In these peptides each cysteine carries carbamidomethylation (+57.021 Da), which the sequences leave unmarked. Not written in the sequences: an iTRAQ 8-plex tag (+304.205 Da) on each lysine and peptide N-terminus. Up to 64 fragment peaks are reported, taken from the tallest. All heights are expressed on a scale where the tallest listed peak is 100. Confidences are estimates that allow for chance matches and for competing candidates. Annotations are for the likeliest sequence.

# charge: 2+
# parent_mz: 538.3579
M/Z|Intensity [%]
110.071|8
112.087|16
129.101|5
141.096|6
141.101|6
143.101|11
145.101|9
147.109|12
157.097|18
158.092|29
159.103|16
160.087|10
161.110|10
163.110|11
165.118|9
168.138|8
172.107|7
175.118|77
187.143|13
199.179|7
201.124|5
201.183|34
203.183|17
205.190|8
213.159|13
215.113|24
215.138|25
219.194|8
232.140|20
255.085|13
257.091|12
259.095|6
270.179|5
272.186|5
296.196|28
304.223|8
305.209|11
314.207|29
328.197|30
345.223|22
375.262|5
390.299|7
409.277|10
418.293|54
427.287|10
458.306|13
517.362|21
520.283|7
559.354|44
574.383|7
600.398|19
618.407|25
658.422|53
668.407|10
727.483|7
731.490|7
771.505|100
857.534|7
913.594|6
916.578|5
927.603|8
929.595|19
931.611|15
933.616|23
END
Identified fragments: y1 175.118 | y2 232.140 | y3 345.223 | y4 458.306 | y5 559.354 | y6 658.422 | b1 418.293 | b2 517.362 | b3 618.407 | b4 731.490 | y1-NH3 158.092 | y2-NH3 215.113 | y3-NH3 328.197 | b3-H2O 600.398 | a1 390.299 | internal-TL-CO 187.143 | internal-VT 201.124 | internal-TL 215.138 | internal-VTL-H2O 296.196 | internal-VTL 314.207 | internal-VTLL 427.287 | immonium R-NH3 112.087 | intact tag 305.209
First choice: LVTLLGR (high, 99%)
PTMs: only the fixed ones | Precursor error: -5.1 ppm | Intensity explained: 53% | Order not fixed by the main ion series: none

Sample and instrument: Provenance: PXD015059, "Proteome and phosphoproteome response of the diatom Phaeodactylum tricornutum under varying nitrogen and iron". Derived from Phaeodactylum tricornutum. Sample conditions: material: cells; fraction: fraction 2. Instrument: LTQ Orbitrap Velos.